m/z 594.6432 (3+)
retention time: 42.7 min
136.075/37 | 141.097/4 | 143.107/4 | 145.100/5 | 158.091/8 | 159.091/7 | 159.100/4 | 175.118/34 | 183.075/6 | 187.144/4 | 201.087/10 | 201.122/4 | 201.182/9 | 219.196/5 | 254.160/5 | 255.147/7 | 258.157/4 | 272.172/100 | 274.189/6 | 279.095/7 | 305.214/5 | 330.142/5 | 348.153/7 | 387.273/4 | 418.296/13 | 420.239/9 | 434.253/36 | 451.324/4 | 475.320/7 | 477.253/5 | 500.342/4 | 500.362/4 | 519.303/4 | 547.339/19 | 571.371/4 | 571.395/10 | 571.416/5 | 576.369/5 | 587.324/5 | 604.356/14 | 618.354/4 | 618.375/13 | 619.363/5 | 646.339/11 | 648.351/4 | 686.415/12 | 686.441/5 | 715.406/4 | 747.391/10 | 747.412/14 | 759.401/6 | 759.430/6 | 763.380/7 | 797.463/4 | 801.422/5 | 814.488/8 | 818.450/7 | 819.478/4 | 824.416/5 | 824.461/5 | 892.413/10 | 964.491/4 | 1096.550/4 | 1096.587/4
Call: [iTRAQ8plex]-EIAEAYDVLSDPR - 0.99
Error: -4.1 ppm
Share of listed intensity explained: 55%
Bond coverage: 10 of 12
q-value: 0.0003
Organism: Felis catus
Precursor neutral mass: 1780.908 Da
Order not fixed by the main ion series: L9-D11
Fragment annotation:
* 175.118 = y1
* 272.172 = y2
* 587.324 = y5
* 801.422 = y7
* 964.491 = y8
* 434.253 = b1
* 547.339 = b2
* 618.375 = b3
* 747.412 = b4
* 818.450 = b5
* 1096.550 = b7
* 158.091 = y1-NH3
* 254.160 = y2-H2O
* 255.147 = y2-NH3
* 183.075 = AE-H2O internal
* 201.087 = AE internal
* 201.122 = LS internal
* 279.095 = YD internal
* 136.075 = imm Y
* 305.214 = cleaved tag

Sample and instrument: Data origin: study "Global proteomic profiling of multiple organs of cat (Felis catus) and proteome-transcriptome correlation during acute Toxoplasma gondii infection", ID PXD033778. This one is from Felis catus. The sample: time: 7 days post-infection. Enzyme used for proteolysis: trypsin. The spectra were recorded on TripleTOF 5600.